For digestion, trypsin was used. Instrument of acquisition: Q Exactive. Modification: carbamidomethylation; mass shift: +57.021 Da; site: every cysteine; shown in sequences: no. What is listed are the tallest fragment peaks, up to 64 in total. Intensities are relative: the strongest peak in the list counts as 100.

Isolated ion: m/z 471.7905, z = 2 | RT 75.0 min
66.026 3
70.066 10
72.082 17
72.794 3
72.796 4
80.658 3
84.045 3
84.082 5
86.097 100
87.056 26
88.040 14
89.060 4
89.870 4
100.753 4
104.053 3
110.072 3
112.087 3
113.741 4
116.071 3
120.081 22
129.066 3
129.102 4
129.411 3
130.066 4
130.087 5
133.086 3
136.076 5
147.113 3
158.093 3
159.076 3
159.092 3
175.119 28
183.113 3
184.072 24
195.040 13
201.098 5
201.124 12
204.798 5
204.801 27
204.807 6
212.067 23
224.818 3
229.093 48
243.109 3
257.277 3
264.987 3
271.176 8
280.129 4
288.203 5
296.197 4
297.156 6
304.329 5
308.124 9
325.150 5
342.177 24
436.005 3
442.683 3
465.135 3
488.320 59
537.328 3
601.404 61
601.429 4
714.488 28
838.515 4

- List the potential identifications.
  NNLLSIIR
Confidence: 99%

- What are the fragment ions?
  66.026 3 unassigned
70.066 10 unassigned
72.082 17 unassigned
72.794 3 unassigned
72.796 4 unassigned
80.658 3 unassigned
84.045 3 unassigned
84.082 5 unassigned
86.097 100 Imm-L/I
87.056 26 a1
88.040 14 unassigned
89.060 4 unassigned
89.870 4 unassigned
100.753 4 unassigned
104.053 3 unassigned
110.072 3 unassigned
112.087 3 Imm-R-NH3
113.741 4 unassigned
116.071 3 unassigned
120.081 22 unassigned
129.066 3 unassigned
129.102 4 unassigned
129.411 3 unassigned
130.066 4 unassigned
130.087 5 unassigned
133.086 3 unassigned
136.076 5 unassigned
147.113 3 unassigned
158.093 3 y1-NH3
159.076 3 unassigned
159.092 3 unassigned
175.119 28 y1
183.113 3 int. LS-H2O
184.072 24 unassigned
195.040 13 unassigned
201.098 5 a2
201.124 12 int. LS
204.798 5 unassigned
204.801 27 unassigned
204.807 6 unassigned
212.067 23 b2-NH3
224.818 3 unassigned
229.093 48 b2
243.109 3 unassigned
257.277 3 unassigned
264.987 3 unassigned
271.176 8 y2-NH3
280.129 4 unassigned
288.203 5 y2
296.197 4 unassigned
297.156 6 unassigned
304.329 5 unassigned
308.124 9 unassigned
325.150 5 b3-NH3
342.177 24 b3
436.005 3 unassigned
442.683 3 unassigned
465.135 3 unassigned
488.320 59 y4
537.328 3 unassigned
601.404 61 y5
601.429 4 unassigned
714.488 28 y6
838.515 4 unassigned

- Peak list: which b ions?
  b2 and b3.

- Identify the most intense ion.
  The signal at m/z 86.097 corresponds to Imm-L/I, namely the immonium ion of leucine or isoleucine.